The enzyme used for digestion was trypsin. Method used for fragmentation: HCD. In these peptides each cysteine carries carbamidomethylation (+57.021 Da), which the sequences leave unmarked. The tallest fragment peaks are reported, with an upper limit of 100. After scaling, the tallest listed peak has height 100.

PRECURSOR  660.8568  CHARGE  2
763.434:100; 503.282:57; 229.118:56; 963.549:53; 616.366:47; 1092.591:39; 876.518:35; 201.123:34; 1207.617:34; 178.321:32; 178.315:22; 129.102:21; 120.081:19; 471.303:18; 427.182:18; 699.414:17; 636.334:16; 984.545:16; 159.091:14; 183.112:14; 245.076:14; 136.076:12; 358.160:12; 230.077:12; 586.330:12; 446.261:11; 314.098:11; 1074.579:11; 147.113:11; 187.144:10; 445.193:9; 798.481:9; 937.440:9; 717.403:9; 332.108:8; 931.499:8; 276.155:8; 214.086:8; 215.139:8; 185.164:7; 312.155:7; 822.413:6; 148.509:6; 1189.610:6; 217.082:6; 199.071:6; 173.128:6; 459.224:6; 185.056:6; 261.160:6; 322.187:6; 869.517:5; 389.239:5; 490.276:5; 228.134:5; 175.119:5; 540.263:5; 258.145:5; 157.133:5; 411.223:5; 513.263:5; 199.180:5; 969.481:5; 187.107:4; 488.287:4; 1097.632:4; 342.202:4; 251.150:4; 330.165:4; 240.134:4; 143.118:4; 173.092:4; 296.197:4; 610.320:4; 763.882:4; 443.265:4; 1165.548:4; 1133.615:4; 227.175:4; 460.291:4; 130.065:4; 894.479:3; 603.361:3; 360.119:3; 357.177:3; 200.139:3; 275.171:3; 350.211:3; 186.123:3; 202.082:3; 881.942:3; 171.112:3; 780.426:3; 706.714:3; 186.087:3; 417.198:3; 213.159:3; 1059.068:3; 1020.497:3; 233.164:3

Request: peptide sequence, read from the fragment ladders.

The precursor is at m/z 660.8568, its charge is 2+, and its neutral mass is 1319.699 Da.

The y ions, taken from the C-terminus, build up from water plus a proton (19.018):
y1 147.113: +128.095 = K
y2 276.155: +129.042 = E
y3 389.239: +113.084 = L/I
y4 446.261: +57.022 = G
y5 503.282: +57.021 = G
y6 616.366: +113.084 = L/I
y7 763.434: +147.068 = F
y8 876.518: +113.084 = L/I
y9 963.549: +87.031 = S
y10 1092.591: +129.042 = E
y11 1207.617: +115.026 = D
Going from the last y ion to the whole peptide (MH+): 113.09 = L/I

Beginning at a proton (1.007), read the b ions from the N-terminus:
b2 229.118: +228.111 = a gap consistent with D + L/I, or E + V, or M + P
b3 358.160: +129.042 = E
b4 445.193: +87.033 = S

Peptide match LDESLFLGGLEK; calc. mass 1319.697 Da. The masses do not tell L from I, so that choice is not read from the ladders.

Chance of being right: 99%
Identified fragments: immonium F (120.081); y1-H2O+ (129.102); int. LG-CO (143.118); y1+ (147.113); int. LG (171.112); int. ES-H2O (199.071); a2+ (201.123); int. ES (217.082); int. LGG (228.134); b2+ (229.118); int. LF-CO (233.164); int. DE (245.076); y2-H2O+ (258.145); int. LF (261.160); y2+ (276.155); int. DES-H2O (314.098); a3+ (330.165); int. DES (332.108); int. GGLE (357.177); b3+ (358.160); y3+ (389.239); a4+ (417.198); b4-H2O+ (427.182); b4+ (445.193); y4+ (446.261); y5+ (503.282); b5-H2O+ (540.263); y6+ (616.366); y7+ (763.434); y8+ (876.518); y9+ (963.549); y10-H2O+ (1074.579); y10+ (1092.591); y11-H2O+ (1189.610); y11+ (1207.617)